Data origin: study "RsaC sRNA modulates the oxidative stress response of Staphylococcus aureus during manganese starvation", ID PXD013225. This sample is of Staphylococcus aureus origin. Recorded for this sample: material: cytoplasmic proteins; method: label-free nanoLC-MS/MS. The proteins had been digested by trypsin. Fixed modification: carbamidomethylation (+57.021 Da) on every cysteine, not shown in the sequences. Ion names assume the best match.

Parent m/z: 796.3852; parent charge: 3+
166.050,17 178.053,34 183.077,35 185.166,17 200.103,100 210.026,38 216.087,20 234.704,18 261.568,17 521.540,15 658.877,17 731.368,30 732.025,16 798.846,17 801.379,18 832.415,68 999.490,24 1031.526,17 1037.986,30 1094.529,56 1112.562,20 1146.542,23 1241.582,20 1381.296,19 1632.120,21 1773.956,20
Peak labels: 731.368 -> y6; 832.415 -> y7; 1146.542 -> y10; 1037.986 -> y18^2; 1094.529 -> y19^2; 200.103 -> b2; 999.490 -> b9; 1112.562 -> b10; 183.077 -> b2-NH3
Likeliest peptide: AQLDESRQALEDAQTNNNLEK (0.90)
Modified residues: none | Chemical formula: C96H159N31O40 | Calculated mass: 2386.1361 Da | Matched intensity: 53% | Backbone bonds with an ion: 7 of 20 | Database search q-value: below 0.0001 | Species: Staphylococcus aureus